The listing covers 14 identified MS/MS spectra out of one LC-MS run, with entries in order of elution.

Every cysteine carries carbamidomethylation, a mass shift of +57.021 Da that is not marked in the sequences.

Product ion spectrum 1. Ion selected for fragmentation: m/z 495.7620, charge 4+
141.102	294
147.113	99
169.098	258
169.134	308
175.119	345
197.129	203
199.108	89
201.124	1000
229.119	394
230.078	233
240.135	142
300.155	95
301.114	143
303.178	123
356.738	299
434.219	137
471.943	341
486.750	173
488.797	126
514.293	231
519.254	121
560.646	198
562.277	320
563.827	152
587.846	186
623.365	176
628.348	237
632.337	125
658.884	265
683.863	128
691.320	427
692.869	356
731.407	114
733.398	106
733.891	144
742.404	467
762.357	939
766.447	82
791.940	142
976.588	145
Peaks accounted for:
mz,ion
742.404,y12++
692.869,y11++
175.119,y1+
356.738,y5++
628.348,y10++
230.078,b2+
514.293,y8++
560.646,y14+++
563.827,y9++
733.891,y12-NH3++
301.114,b3+
791.940,y13++
683.863,y11-H2O++
733.398,y12-H2O++
300.155,EVA internal
Shortlist:
1) NDAPVVEEVAEDKRPRR: 99%
Calculated mass: 1979.0185 Da

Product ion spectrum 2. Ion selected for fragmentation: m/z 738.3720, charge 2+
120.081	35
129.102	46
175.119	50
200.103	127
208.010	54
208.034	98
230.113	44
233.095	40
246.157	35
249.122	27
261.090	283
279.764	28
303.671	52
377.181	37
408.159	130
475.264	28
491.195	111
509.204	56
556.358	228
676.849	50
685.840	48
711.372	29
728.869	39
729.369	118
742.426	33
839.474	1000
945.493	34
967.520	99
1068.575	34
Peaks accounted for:
mz,ion
839.474,y8+
261.090,b2+
556.358,y5+
408.159,b3+
729.369,precursor-H2O++
491.195,b4-H2O+
967.520,y9+
509.204,b4+
129.102,y1-H2O+
230.113,TQ internal
233.095,a2+
377.181,FTQ internal
120.081,immonium F
1068.575,y10+
742.426,y7+
475.264,y9-H2O++
249.122,FT internal
Shortlist:
1) MEFTQPGEPGRVK: 99%
Calculated mass: 1474.7238 Da

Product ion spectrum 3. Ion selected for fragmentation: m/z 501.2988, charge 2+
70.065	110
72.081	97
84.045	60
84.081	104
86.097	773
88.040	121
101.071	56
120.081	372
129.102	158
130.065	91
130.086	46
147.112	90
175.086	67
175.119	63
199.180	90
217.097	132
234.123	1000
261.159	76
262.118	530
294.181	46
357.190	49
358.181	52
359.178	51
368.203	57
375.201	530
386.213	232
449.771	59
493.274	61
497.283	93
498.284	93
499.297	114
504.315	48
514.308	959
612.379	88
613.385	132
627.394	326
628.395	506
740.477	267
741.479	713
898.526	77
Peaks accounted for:
mz,ion
234.123,a2+
514.308,y4+
86.097,immonium L/I
262.118,b2+
375.201,b3+
120.081,immonium F
627.394,y5+
740.477,y6+
129.102,y1-H2O+
70.065,immonium P
84.081,immonium K-NH3
497.283,y4-NH3+
147.112,y1+
261.159,FL internal
368.203,PNR internal
357.190,b3-H2O+
130.086,y1-NH3+
Shortlist:
1) NFLIPNRK: 98%
Calculated mass: 1000.5818 Da

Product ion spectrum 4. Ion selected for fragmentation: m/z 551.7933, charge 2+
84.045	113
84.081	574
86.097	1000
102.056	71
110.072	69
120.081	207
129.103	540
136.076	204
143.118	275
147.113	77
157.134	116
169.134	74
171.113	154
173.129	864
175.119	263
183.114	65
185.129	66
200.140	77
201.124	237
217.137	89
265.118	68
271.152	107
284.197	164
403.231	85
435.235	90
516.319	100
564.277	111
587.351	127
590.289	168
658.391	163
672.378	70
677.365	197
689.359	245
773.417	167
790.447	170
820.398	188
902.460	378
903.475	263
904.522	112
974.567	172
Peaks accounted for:
mz,ion
86.097,immonium L/I
173.129,a2+
902.460,y8+
175.119,y1+
201.124,b2+
773.417,y7+
284.197,ALV internal
658.391,y6+
587.351,y5+
157.134,AL-CO internal
84.045,immonium E-H2O
516.319,y4+
403.231,y3+
102.056,immonium E
185.129,AL internal
183.114,b2-H2O+
Shortlist:
1) SIEDAALVER: 99%
Calculated mass: 1101.5666 Da

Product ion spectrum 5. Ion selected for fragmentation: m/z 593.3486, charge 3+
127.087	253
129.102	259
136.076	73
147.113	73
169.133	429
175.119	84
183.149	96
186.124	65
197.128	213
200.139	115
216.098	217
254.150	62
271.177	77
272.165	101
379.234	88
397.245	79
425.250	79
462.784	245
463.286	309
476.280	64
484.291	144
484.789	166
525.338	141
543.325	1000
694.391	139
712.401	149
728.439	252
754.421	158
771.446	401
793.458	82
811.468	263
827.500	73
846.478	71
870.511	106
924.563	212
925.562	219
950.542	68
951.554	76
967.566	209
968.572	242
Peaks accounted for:
mz,ion
543.325,y5+
728.439,y7+
462.784,y9++
925.562,y9+ isotope
216.098,b2+
924.563,y9+
272.165,y5++
175.119,y1+
793.458,b16-H2O++
397.245,PISV internal
254.150,PVG internal
Shortlist:
1) NTNKPISVPVGKPTLGR: 90%
Calculated mass: 1777.0210 Da
From protein: ATP synthase subunit beta (atpD, A0A102K0T8)

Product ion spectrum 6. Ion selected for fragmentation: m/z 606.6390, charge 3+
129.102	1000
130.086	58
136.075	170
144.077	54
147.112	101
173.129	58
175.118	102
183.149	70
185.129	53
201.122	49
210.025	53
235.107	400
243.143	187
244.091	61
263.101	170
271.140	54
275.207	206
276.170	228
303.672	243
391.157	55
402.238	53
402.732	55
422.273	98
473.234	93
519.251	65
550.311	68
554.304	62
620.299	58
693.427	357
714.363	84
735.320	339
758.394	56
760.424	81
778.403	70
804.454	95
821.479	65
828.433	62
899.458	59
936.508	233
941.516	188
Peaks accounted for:
mz,ion
129.102,y1-H2O+
235.107,a2+
693.427,y6+
735.320,b7+
936.508,y8+
276.170,FK internal
275.207,y2+
263.101,b2+
147.112,y1+
422.273,y3+
804.454,y7-NH3+
714.363,y13++
778.403,y14++
821.479,y7+
519.251,b5+
244.091,DQ internal
130.086,y1-NH3+
402.732,y7-NH3++
391.157,FDQ internal
185.129,AL internal
402.238,y7-H2O++
Shortlist:
1) DFKGASEFDQSALFKK: 99%
Calculated mass: 1816.8996 Da

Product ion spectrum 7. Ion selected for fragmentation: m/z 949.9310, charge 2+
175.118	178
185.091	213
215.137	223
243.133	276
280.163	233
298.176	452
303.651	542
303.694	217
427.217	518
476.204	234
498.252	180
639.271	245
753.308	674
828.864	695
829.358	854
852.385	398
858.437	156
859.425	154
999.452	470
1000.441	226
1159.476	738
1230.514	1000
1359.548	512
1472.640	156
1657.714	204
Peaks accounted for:
mz,ion
1230.514,y10+
1159.476,y9+
828.864,y14++
753.308,y6+
427.217,b4+
1359.548,y11+
999.452,y8+
298.176,PSL internal
852.385,y7+
243.133,b2+
639.271,y5+
476.204,y4+
280.163,PSL-H2O internal
215.137,a2+
185.091,PS internal
498.252,PSLEA internal
175.118,y1+
1472.640,y12+
Shortlist:
1) IEPSLEACFVNYGEDR: 99%
Calculated mass: 1897.8516 Da

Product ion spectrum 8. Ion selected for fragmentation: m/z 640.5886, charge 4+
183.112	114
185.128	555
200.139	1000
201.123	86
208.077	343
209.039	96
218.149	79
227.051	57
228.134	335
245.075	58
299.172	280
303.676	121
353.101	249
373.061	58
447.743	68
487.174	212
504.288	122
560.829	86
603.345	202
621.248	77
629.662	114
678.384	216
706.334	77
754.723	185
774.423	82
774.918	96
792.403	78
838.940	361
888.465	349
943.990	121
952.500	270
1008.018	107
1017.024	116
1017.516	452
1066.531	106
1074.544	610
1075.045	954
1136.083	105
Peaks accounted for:
mz,ion
200.139,y2-H2O+
1075.045,y19++ isotope
1074.544,y19++
185.128,b2+
838.940,y15++
299.172,b3+
952.500,y17++
943.990,y17-NH3++
1017.024,y18++
1008.018,y18-H2O++
774.918,y14++ isotope
201.123,y2-NH3+
774.423,y14++
218.149,y2+
792.403,y21+++
706.334,y7+
Shortlist:
1) AINIDEQVETLRTELKNTGSEAK: 90%
Calculated mass: 2558.3188 Da

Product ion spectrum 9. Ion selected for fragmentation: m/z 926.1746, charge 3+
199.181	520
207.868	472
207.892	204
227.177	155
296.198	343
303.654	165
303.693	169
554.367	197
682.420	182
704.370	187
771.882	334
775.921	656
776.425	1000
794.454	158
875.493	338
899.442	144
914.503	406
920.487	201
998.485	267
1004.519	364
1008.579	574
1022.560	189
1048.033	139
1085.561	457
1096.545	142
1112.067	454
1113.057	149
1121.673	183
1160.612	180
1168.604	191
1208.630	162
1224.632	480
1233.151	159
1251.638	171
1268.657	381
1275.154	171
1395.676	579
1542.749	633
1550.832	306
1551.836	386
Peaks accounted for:
mz,ion
1542.749,y13+
1395.676,y12+
1008.579,b12+
1112.067,y21++
1004.519,y18++
296.198,b3-NH3+
771.882,y13++
920.487,y16++
554.367,b6+
1168.604,y22++
1022.560,y8+
1121.673,b13+
682.420,b8+
1251.638,y10+
794.454,y6+
1048.033,y19++
Shortlist:
1) KLAGALGASPAAILFGSNDLDKNYTLR: 90%
Calculated mass: 2775.4919 Da
From protein: Outer-membrane lipoprotein carrier protein (lolA, A0AA40REZ4)

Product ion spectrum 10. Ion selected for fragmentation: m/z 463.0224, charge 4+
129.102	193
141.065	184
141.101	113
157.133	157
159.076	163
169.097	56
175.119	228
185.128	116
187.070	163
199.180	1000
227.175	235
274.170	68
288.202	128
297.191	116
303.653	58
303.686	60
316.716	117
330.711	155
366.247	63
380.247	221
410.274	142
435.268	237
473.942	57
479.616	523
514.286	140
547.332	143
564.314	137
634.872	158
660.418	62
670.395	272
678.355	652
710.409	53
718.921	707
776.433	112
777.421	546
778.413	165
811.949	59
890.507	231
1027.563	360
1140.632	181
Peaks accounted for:
mz,ion
199.180,a2+
718.921,y12++
678.355,y5+
777.421,y6+
479.616,y12+++
1027.563,y8+
670.395,y11++
435.268,y3+
227.175,b2+
890.507,y7+
175.119,y1+
187.070,AD internal
159.076,AD-CO internal
634.872,y10++
157.133,IA-CO internal
547.332,PAKLH internal
410.274,PAKL internal
514.286,y8++
564.314,y4+
288.202,y2+
185.128,IA internal
297.191,PAK internal
141.101,PA-CO internal
776.433,y13++
660.418,PAKLHL internal
811.949,y14++
169.097,PA internal
710.409,y12-NH3++
Shortlist:
1) LIADPAKLHLVNEFLR: 99%
Calculated mass: 1848.0622 Da
From protein: Twitching motility protein PilT (WM16_00925, A0A119UU63)

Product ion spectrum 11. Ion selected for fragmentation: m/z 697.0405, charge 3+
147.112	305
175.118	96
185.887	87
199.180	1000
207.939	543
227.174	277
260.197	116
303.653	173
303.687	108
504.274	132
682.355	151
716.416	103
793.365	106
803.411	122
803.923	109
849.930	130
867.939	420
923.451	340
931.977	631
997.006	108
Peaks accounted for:
mz,ion
199.180,a2+
931.977,y16++
867.939,y15++
923.451,y16-NH3++
147.112,y1+
227.174,b2+
682.355,y12++
803.411,y14++
260.197,y2+
716.416,y6+
Shortlist:
1) IIQELESEFRGAGWNVIK: 90%
Calculated mass: 2088.1004 Da

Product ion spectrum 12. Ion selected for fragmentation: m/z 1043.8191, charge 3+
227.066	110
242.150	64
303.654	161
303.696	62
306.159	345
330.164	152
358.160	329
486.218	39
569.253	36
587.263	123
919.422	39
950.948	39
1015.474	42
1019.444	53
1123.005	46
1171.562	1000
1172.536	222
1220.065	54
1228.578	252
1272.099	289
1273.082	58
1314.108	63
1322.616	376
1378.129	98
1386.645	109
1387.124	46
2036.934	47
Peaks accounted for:
mz,ion
1171.562,y20++
1322.616,y23++
306.159,y2+
358.160,b3+
1272.099,y22++
1228.578,y21++
330.164,a3+
587.263,b5+
227.066,b2-H2O+
1386.645,y24++
1378.129,y24-NH3++
242.150,LQ internal
1314.108,y23-NH3++
1220.065,y21-NH3++
1015.474,y17++
486.218,b4+
569.253,b5-H2O+
Shortlist:
1) (+42.01)-SDLQTSNPNTESFAALFEESLTRQDMR: 90%
Calculated mass: 3128.4357 Da
From protein: 30S ribosomal protein S1 (rpsA, A0A102LJ55)

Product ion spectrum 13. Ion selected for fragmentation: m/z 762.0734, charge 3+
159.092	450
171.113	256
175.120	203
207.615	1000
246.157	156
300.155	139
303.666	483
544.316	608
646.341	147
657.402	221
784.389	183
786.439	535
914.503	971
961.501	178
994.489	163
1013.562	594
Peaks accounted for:
mz,ion
914.503,y8+
544.316,y5+
1013.562,y9+
786.439,y7+
159.092,immonium W
171.113,b2+
657.402,y6+
175.120,y1+
784.389,b9+
246.157,y2+
300.155,b3+
Shortlist:
1) VAEGGDIAAWSTLVQELAQVAR: 90%
Calculated mass: 2283.1859 Da
From protein: ATP synthase subunit delta (atpH, A0ABN5CT23)

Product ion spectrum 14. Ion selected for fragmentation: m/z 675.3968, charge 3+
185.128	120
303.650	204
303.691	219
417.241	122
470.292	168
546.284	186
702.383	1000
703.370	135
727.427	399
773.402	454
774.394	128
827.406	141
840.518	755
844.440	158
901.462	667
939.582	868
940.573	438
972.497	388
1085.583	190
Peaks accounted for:
mz,ion
702.383,y7+
939.582,b9+
840.518,b8+
901.462,y10+
773.402,y8+
727.427,b7+
972.497,y11+
1085.583,y12+
546.284,y5+
470.292,b9++
844.440,y9+
827.406,y9-NH3+
417.241,y4+
185.128,LA internal
Shortlist:
1) KVSLADLIVLAGAAGVEQAAK: 99%
Calculated mass: 2023.1677 Da
From protein: Catalase-peroxidase (katG, A0A1B4PP55)

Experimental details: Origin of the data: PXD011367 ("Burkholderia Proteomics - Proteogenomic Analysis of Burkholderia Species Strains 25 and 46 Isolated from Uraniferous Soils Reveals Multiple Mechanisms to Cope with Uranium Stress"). Derived from Burkholderia sp. H5.7(2011). Cell pellets lysed in SDS buffer with freeze-thaw and bead beating; SDS-PAGE lanes cut into four sections, in-gel trypsin digestion; nanoLC C18 60 min gradient, Q Exactive HF data-dependent MS/MS; three technical replicates. Sample details: strain: SRS-46; genome: SAMN08567954; material: cells; treatment: uranyl nitrate; dose: 1000 µM uranium; time: 1 day; medium: 4 M medium with 0.04% yeast extract. Protein cleavage by trypsin.